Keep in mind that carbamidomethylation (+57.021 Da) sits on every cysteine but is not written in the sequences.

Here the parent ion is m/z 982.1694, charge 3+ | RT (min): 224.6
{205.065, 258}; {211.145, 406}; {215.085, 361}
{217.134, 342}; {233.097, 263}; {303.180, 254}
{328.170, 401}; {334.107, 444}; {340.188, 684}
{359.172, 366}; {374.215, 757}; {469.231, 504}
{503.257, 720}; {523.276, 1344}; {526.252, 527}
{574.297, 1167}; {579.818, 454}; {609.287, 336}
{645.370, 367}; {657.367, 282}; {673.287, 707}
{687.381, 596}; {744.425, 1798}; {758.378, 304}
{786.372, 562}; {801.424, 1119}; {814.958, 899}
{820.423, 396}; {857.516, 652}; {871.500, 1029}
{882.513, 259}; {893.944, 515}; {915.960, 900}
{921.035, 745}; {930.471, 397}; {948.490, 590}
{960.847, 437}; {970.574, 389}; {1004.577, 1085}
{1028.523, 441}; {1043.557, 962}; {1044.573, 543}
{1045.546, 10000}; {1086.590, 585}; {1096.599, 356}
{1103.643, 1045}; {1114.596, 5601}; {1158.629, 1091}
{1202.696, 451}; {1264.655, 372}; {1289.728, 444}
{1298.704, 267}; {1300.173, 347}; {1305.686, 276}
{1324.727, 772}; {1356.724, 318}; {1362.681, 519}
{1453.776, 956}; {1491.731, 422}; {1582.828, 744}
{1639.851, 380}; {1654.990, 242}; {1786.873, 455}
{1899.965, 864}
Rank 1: MTLADIERIAPLEEGM(ox)LPFNLAEAQR [0.99]
Mods: oxidation on M16
Elemental formula: C128H210N34O41S2
Calculated monoisotopic mass: 2943.4834 Da
Matched intensity: 74%
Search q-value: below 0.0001
Protein: Electrogenic aspartate/glutamate antiporter SLC25A13, mitochondrial (Slc25a13, Q9QXX4)
Precursor neutral mass: 2943.486 Da
Residues whose order the peaks leave open: M1-T2, D5-R8, P11-L12, Q25-R26
Identified fragments:
y9: 1045.546
b10: 1114.596
y9^2: 523.276
y5: 574.297
y7: 801.424
y10: 1158.629
b9: 1043.557
b13: 1453.776
y16^2: 915.960
b17: 1899.965
b12: 1324.727
y3: 374.215
b14: 1582.828
y4: 503.257
int PLEEGM(ox): 673.287
int PLE: 340.188
y6: 687.381
y8: 948.490
int PLEEG: 526.252
y12: 1362.681
b16^2: 893.944
int PLEE: 469.231
b16: 1786.873
y10^2: 579.818
int EGM(ox): 334.107
y9-NH3: 1028.523
y13: 1491.731
int PL: 211.145
b3-H2O: 328.170
b8: 930.471
b15^2: 820.423
b15: 1639.851
y22^2: 1264.655
int PFN: 359.172
b2-H2O: 215.085
b10-H2O: 1096.599
y23^2: 1300.173
y24^2: 1356.724
b2: 233.097
int GM(ox): 205.065
y2: 303.180

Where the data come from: Source organism: Mus musculus. Digestion protease: trypsin. Mass spectrometer: Q Exactive. Fragmentation method: HCD.